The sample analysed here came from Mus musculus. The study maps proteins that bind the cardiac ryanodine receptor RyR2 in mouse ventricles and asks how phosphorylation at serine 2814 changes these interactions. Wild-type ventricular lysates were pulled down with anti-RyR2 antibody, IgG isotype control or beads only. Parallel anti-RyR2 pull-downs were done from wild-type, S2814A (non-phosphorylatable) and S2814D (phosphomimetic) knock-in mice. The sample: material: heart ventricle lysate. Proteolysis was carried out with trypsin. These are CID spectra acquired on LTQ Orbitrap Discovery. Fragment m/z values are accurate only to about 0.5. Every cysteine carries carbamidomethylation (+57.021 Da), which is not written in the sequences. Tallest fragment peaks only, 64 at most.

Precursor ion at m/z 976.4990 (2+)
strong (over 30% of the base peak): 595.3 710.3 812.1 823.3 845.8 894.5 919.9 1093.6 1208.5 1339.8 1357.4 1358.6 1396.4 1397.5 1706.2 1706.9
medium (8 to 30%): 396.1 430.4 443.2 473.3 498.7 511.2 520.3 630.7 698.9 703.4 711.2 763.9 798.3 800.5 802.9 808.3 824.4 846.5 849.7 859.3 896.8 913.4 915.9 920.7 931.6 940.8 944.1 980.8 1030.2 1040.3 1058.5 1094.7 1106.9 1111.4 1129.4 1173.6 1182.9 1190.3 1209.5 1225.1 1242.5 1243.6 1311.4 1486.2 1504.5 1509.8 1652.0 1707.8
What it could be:
1. ISELLGMDKAALDFSDAR (confidence 0.99)
PTMs: none | Share of listed intensity explained: 63% | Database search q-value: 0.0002 | Neutral mass: 1950.983 Da | Order taken from the database: S2-E3, K9-A10, S15-D16, A17-R18
Peak identities: y10 1093.6, y13 1396.4, b13 1357.4, y11 1208.5, b16 1706.9, y8 894.5, y15^2 812.1, y13 iso1 1397.5, y5 595.3, y12 1339.8, y17^2 919.9, y6 710.3, y7 823.3, b13 iso1 1358.6, y14 1509.8, y13^2 698.9, b11 1129.4, b12 1242.5, b4 443.2, b10 1058.5, y10 iso1 1094.7, b8 859.3, b14 1504.5, b12 iso1 1243.6, b16 iso1 1707.8, y11 iso1 1209.5, y7 iso1 824.4